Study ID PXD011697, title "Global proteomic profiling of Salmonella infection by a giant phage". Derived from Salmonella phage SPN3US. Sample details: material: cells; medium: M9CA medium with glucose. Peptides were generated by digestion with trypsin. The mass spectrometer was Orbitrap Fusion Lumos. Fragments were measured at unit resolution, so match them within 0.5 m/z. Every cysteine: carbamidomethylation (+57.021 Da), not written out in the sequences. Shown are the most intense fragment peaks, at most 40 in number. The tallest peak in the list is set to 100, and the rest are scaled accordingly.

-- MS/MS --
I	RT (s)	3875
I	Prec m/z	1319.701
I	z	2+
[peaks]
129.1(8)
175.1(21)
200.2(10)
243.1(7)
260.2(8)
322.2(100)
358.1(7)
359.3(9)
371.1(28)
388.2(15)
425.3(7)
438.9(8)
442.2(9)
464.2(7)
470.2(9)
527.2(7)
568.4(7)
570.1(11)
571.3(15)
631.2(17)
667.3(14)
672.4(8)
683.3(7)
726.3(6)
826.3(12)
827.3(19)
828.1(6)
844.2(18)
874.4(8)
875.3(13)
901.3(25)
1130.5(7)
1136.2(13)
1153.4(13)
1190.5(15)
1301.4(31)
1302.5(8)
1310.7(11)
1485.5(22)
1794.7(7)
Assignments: 175.1 [y1 +R], 359.3 [y3 +AL], 571.3 [y5 +VI], 672.4 [y6 +T], 901.3 [y8 +KT], 1130.5 [y10 +ND], 1485.5 [y13 +PEE], 1794.7 [y16 +PLV], 1190.5 [y22(2+)], 260.2 [b2 +QM], 388.2 [b3 +Q], 844.2 [b8], 1153.4 [b11 +PLV], 243.1 [b2-NH3], 371.1 [b3-NH3], 470.2 [b4-NH3], 527.2 [b5-NH3], 826.3 [b8-H2O], 827.3 [b8-NH3], 1136.2 [b11-NH3], 1310.7 [prec-H2O(2+)], 828.1 [b8-NH3 13C]
Top hit: QMQVGGKDPLVPEENDKTTVIALR (very likely)
Elemental formula: C113H192N32O38S | Monoisotopic mass: 2637.3796 Da | Matched intensity: 51% | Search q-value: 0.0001 | Neutral mass: 2637.387 Da | Order not fixed by the main ion series: Q1-M2, V4-D8, P9-V11, P12-E14, N15-D16, K17-T18, V20-I21, A22-L23